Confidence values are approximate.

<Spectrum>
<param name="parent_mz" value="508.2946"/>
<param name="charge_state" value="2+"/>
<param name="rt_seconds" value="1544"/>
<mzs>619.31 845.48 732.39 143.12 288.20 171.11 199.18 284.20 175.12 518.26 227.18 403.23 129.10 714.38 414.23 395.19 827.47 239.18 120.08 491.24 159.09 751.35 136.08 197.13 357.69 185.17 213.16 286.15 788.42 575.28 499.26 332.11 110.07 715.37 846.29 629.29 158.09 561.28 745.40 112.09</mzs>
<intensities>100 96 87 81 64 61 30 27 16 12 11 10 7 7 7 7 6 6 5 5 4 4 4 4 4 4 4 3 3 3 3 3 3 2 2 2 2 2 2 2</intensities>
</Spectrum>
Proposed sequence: AVLLTDDIR (confident)
Mods: none
Elemental formula: C44H78N12O15
Mass error: +3.6 ppm
Backbone bonds with an ion: 7 of 8
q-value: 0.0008
Source protein: Predicted nucleic acid-binding protein, contains PIN domain (SAMN02745219_02625, A0A1M6JJI7)
Precursor neutral mass: 1014.575 Da
Identified fragments: 175.12 [y1]; 288.20 [y2]; 403.23 [y3]; 518.26 [y4]; 619.31 [y5]; 732.39 [y6]; 845.48 [y7]; 171.11 [b2]; 284.20 [b3]; 158.09 [y1-NH3]; 714.38 [y6-H2O]; 715.37 [y6-NH3]; 357.69 [y6-H2O++]; 827.47 [y7-H2O]; 414.23 [y7-H2O++]; 143.12 [a2]; 185.17 [VL-CO internal]; 199.18 [LL-CO internal]; 213.16 [VL internal]; 227.18 [LL internal]; 332.11 [TDD internal]; 112.09 [Imm-R-NH3]

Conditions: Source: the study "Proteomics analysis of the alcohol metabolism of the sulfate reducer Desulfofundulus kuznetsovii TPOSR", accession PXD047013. The analysed material came from Desulfofundulus sp. TPOSR. Sample conditions: strain: TPOSR (DSM 110707); genome: GCF_011393055.1; material: cells; treatment: lactate (20 mM) as electron donor; time: mid-exponential phase. Proteolysis was carried out with trypsin. Fragmentation was carried out by HCD, with Orbitrap Exploris 480 as the instrument.